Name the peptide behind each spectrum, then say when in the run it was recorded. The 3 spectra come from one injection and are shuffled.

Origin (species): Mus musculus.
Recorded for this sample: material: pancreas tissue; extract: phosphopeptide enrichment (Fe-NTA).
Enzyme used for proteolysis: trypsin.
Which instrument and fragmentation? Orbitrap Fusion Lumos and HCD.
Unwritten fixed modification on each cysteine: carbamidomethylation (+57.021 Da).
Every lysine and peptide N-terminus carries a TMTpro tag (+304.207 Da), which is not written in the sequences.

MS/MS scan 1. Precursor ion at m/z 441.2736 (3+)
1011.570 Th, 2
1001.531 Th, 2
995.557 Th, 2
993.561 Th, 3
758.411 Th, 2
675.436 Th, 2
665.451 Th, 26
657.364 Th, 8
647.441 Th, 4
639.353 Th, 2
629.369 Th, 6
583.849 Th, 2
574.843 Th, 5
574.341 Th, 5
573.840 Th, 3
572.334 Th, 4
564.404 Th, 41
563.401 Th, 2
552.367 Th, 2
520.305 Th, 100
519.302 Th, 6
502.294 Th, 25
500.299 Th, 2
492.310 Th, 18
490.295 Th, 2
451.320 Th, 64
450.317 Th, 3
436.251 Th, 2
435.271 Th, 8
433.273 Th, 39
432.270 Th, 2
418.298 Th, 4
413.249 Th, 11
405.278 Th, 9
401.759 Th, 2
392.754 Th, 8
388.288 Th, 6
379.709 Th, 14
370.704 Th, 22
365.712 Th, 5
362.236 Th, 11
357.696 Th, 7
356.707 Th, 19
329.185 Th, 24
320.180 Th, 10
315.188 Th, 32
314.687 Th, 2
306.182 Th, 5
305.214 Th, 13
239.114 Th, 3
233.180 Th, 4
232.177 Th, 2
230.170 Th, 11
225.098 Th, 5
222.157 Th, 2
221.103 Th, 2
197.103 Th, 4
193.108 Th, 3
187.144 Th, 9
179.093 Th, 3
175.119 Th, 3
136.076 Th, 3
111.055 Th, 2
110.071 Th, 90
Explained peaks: 451.320 y1 | 564.404 y2 | 665.451 y3 | 401.759 y4^2 | 362.236 b1 | 433.273 b2 | 520.305 b3 | 657.364 b4 | 329.185 b4^2 | 758.411 b5 | 379.709 b5^2 | 436.251 b6^2 | 647.441 y3-H2O | 392.754 y4-H2O^2 | 502.294 b3-H2O | 639.353 b4-H2O | 320.180 b4-H2O^2 | 370.704 b5-H2O^2 | 405.278 a2 | 492.310 a3 | 629.369 a4 | 435.271 parent-H2O^3 | 197.103 SH-CO internal | 221.103 HT-H2O internal | 225.098 SH internal | 239.114 HT internal | 110.071 Imm-H | 305.214 tag ion
Proposed sequence: GASHTLK
Assignment confidence: 0.98
Recorded at 39.4 min

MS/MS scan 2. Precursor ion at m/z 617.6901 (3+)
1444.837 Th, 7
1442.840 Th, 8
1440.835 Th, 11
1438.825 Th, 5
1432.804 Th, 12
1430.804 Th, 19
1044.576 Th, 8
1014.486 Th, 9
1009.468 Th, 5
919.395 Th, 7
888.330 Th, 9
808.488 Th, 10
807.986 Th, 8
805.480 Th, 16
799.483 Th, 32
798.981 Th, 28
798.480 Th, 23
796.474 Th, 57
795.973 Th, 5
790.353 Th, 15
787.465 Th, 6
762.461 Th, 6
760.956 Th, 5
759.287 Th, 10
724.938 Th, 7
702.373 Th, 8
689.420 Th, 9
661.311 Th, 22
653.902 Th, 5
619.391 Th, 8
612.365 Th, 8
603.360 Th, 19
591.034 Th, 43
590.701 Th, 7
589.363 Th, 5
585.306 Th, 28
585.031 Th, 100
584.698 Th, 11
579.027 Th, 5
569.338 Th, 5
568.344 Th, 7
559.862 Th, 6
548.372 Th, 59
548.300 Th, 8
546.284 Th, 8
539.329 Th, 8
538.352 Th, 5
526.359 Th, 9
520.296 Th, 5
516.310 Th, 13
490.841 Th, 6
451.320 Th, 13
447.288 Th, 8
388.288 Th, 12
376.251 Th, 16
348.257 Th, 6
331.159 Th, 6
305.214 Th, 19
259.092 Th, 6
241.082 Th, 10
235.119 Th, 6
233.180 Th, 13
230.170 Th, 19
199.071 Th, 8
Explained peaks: 451.320 y1 | 548.372 y2 | 490.841 y3^2 | 526.359 y4^2 | 619.391 y6^2 | 376.251 b1 | 447.288 b2 | 653.902 y7-H3PO4^2 | 689.420 y8-H3PO4^2 | 516.310 b3-H3PO4 | 702.373 b5-H3PO4 | 603.360 b7-H3PO4^2 | 348.257 a1 | 585.031 parent-H3PO4^3 | 305.214 tag ion
Proposed sequence: AAS(+79.97)GEAKPK
Assignment confidence: 0.99
Recorded at 50.8 min

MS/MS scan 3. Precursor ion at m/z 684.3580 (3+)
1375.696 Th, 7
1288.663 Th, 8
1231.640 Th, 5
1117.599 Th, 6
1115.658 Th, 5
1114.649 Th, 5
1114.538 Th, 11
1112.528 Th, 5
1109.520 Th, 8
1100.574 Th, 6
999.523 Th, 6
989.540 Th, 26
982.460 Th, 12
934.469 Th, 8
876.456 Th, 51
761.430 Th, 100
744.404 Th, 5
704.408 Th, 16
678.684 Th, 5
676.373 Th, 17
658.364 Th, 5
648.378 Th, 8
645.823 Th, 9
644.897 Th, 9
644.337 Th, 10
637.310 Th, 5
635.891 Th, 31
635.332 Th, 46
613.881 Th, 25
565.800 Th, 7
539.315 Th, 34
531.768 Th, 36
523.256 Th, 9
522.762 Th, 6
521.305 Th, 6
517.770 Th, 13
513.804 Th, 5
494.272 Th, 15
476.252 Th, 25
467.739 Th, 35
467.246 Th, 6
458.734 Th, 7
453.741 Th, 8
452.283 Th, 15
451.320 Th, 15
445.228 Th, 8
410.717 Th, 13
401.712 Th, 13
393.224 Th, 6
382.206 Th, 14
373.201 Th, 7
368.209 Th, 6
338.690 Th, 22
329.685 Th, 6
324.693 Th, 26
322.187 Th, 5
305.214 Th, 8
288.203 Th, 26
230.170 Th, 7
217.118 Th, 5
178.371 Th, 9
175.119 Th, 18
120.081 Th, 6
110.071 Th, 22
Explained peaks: 175.119 y1 | 322.187 y2 | 393.224 y3 | 494.272 y4 | 704.408 y6 | 761.430 y7 | 876.456 y8 | 989.540 y9 | 1117.599 y10 | 1231.640 y11 | 1288.663 y12 | 1375.696 y13 | 452.283 b1 | 539.315 b2 | 676.373 b3 | 338.690 b3^2 | 382.206 b4^2 | 410.717 b5^2 | 934.469 b6 | 467.739 b6^2 | 531.768 b7^2 | 645.823 b9^2 | 744.404 y7-NH3 | 1100.574 y10-NH3 | 521.305 b2-H2O | 658.364 b3-H2O | 329.685 b3-H2O^2 | 373.201 b4-H2O^2 | 401.712 b5-H2O^2 | 458.734 b6-H2O^2 | 522.762 b7-H2O^2 | 523.256 b7-NH3^2 | 637.310 b9-NH3^2 | 648.378 a3 | 678.684 parent-NH3^3 | 110.071 Imm-H | 120.081 Imm-F | 305.214 tag ion
Proposed sequence: FSHSGNQLDGPITAFR
Assignment confidence: 0.99
Recorded at 98.3 min